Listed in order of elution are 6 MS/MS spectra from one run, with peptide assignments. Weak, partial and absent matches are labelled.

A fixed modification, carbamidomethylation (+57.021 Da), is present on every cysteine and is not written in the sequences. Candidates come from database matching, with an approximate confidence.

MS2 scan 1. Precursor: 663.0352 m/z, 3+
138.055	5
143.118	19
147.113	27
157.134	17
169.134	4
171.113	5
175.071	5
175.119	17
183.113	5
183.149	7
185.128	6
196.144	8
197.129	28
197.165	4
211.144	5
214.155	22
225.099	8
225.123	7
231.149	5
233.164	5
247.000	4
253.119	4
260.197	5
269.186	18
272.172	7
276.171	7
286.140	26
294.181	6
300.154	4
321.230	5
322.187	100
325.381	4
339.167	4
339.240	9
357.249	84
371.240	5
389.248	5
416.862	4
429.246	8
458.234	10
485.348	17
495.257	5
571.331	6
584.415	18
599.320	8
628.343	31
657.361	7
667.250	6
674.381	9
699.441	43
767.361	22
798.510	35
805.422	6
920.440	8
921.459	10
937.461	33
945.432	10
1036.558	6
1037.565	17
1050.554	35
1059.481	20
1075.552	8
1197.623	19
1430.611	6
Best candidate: QLDSFKQDNLVDVKPLK
Estimated probability: 90%
Lower-ranked matches: -
Monoisotopic mass: 1986.0786 Da
Mass error: +2.6 ppm
Matched intensity: 34%
Neutral mass: 1986.084 Da
Peak annotations: 147.113 = y1 | 214.155 = a2 | 225.123 = b2-NH3 | 260.197 = y2 | 339.167 = b3-H2O | 339.240 = y3-H2O | 357.249 = y3 | 485.348 = y4 | 584.415 = y5 | 657.361 = p-NH3+++ | 699.441 = y6 | 798.510 = y7 | 945.432 = b8-NH3 | 1059.481 = b9-NH3

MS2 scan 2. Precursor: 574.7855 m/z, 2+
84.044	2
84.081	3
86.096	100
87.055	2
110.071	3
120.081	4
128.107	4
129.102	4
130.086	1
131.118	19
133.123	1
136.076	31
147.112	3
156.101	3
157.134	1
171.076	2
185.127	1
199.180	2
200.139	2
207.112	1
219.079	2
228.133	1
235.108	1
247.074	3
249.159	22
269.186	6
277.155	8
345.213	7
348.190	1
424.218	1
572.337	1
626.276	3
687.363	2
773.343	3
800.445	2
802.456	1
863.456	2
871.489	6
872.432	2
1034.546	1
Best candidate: LYVFSDNYK
Estimated probability: 50%
Lower-ranked matches: IYVFSDNYK [50%]
Leucine and isoleucine cannot be told apart here.
Neutral mass: 1147.556 Da
Peak annotations for the leading candidate: 84.081 = K-NH3 immonium | 86.096 = L/I immonium | 87.055 = N immonium | 120.081 = F immonium | 129.102 = y1-H2O | 130.086 = y1-NH3 | 136.076 = Y immonium | 147.112 = y1 | 207.112 = int. FS-CO | 235.108 = int. FS | 249.159 = a2 | 277.155 = b2 | 424.218 = y3 | 626.276 = y5 | 773.343 = y6
Apparently also in the isolation window: IYALENLPSK, charge 2, m/z 574.32; its peaks: 348.190 = b3 | 687.363 = y6 | 800.445 = y7 | 871.489 = y8 | 1034.546 = y9

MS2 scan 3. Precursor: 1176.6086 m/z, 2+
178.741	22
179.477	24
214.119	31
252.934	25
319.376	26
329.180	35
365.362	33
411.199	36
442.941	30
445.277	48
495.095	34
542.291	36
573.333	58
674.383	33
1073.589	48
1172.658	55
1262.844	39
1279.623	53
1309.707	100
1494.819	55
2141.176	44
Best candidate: VNTNINAMNAHVQSALTQNALK
Estimated probability: 90%
Lower-ranked matches: -
Monoisotopic mass: 2351.2016 Da
Mass error: +0.5 ppm
Matched intensity: 68%
From protein: Flagellin A (flaA, P0A0S1)
Neutral mass: 2351.203 Da
Peak annotations: 214.119 = b2 | 329.180 = int. TNI | 411.199 = b4-H2O | 445.277 = y4 | 542.291 = b5 | 573.333 = y5 | 674.383 = y6 | 1073.589 = y10 | 1172.658 = y11 | 1279.623 = b12 | 1309.707 = y12 | 1494.819 = y14

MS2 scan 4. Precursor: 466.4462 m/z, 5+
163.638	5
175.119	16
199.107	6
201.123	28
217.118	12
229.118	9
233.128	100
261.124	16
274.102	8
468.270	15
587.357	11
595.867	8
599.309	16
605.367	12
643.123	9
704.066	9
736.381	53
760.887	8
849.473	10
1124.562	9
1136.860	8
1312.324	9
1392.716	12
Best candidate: KYILSMLPYPSGEIHMGHVR
Estimated probability: 90%
Lower-ranked matches: -
Monoisotopic mass: 2327.1919 Da
Mass error: +1.2 ppm
Matched intensity: 33%
From protein: Leucine--tRNA ligase (leuS, P56457)
Neutral mass: 2327.195 Da
Peak annotations: 175.119 = y1 | 274.102 = int. SGE | 468.270 = y4 | 587.357 = b5-H2O | 599.309 = y5 | 605.367 = b5 | 736.381 = y6

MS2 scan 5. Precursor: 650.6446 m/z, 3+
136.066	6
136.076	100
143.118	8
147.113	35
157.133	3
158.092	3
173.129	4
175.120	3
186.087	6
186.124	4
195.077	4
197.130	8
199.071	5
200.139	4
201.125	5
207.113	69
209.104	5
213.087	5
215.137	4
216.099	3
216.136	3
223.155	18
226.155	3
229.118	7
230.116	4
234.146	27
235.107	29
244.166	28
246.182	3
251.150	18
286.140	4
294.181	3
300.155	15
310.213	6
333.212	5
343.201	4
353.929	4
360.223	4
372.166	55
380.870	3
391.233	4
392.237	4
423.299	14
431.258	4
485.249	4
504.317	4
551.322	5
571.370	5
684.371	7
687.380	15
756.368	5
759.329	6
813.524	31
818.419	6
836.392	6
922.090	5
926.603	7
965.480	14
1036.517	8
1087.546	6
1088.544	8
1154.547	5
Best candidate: QEYNELHAFMANAANVK
Estimated probability: 99%
Lower-ranked matches: -
Monoisotopic mass: 1948.9101 Da
Mass error: +0.9 ppm
Matched intensity: 32%
From protein: Uncharacterized RNA pseudouridine synthase HP_1459 (HP_1459, P55986)
Neutral mass: 1948.912 Da
Peak annotations: 136.076 = Y immonium | 147.113 = y1 | 216.136 = y4++ | 230.116 = a2 | 246.182 = y2 | 300.155 = y6-NH3++ | 343.201 = y3-NH3 | 360.223 = y3 | 431.258 = y4 | 687.380 = y7 | 756.368 = y14-H2O++ | 759.329 = b6-H2O | 818.419 = y8 | 965.480 = y9 | 1036.517 = y10
Apparently also in the isolation window: YAHIPVILFPK, charge 2, m/z 649.39; its peaks: 235.107 = b2 | 244.166 = y2 | 372.166 = b3 | 391.233 = y3 | 485.249 = b4 | 504.317 = y4 | 813.524 = y7 | 926.603 = y8

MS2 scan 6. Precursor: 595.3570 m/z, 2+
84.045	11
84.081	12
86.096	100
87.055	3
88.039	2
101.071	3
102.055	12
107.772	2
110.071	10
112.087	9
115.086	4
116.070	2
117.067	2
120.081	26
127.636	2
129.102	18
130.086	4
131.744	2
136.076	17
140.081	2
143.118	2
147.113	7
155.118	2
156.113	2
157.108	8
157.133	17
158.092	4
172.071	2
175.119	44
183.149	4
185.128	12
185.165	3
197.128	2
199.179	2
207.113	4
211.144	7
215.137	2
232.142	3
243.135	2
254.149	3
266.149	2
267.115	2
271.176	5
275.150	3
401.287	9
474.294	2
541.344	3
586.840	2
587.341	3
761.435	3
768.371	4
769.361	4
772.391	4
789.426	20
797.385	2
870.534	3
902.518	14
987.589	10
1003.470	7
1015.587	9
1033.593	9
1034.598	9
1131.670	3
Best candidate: RYNLLEILR
Estimated probability: 98%
Lower-ranked matches: -
Monoisotopic mass: 1188.6979 Da
Mass error: +1.3 ppm
Matched intensity: 59%
From protein: DNA gyrase subunit B (gyrB, P55992)
Neutral mass: 1188.699 Da
Peak annotations: 84.045 = E-H2O immonium | 86.096 = L/I immonium | 87.055 = N immonium | 102.055 = E immonium | 112.087 = R-NH3 immonium | 136.076 = Y immonium | 157.108 = y1-H2O | 158.092 = y1-NH3 | 175.119 = y1 | 215.137 = int. LE-CO | 243.135 = int. LE | 271.176 = y2-NH3 | 401.287 = y3 | 586.840 = p-NH3++ | 772.391 = b6-NH3 | 789.426 = b6 | 870.534 = y7 | 902.518 = b7 | 1015.587 = b8 | 1033.593 = y8 | 1034.598 = y8 iso1

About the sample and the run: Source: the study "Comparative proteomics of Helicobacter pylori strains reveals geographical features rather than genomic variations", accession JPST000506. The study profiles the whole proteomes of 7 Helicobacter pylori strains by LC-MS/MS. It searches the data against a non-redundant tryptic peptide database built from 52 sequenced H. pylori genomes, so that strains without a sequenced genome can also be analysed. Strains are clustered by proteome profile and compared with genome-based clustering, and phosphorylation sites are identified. The sample: organism: Helicobacter pylori. Proteins were cut into peptides with trypsin.